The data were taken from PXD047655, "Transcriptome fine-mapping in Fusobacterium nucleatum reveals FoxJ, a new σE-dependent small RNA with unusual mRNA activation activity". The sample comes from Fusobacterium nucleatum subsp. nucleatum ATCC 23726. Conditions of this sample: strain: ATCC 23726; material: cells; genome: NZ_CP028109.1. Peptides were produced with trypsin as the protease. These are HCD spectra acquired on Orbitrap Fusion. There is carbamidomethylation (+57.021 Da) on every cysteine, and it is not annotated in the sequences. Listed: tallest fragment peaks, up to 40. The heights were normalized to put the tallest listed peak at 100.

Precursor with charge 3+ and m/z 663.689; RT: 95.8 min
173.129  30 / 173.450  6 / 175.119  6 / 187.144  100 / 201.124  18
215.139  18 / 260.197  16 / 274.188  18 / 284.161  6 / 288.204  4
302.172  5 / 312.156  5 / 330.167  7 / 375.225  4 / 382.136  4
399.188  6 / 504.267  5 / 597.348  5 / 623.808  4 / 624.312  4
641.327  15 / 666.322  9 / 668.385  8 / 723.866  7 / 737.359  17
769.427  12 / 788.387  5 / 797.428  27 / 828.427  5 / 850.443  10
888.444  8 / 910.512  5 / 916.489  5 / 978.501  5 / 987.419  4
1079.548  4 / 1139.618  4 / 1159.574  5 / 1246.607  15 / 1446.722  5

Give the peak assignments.
175.12 y1, 274.19 y2, 666.32 y5, 737.36 y6, 850.44 y7, 978.50 y8, 1079.55 y9, 597.35 b6, 668.39 b7, 797.43 b8, 910.51 b9, 1139.62 b11, 769.43 a8

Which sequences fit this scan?
1) RLGNVGAEITQLAYNDVR [0.99]
Likely co-fragmented peptide: TISLESLSDQFKHEDLK/3 at m/z 664.01, with 215.14 b2, 260.20 y2, 302.17 b3, 375.23 y3, 504.27 y4, 641.33 y5, 916.49 y7, 1159.57 y9, 1246.61 y10, 1446.72 y12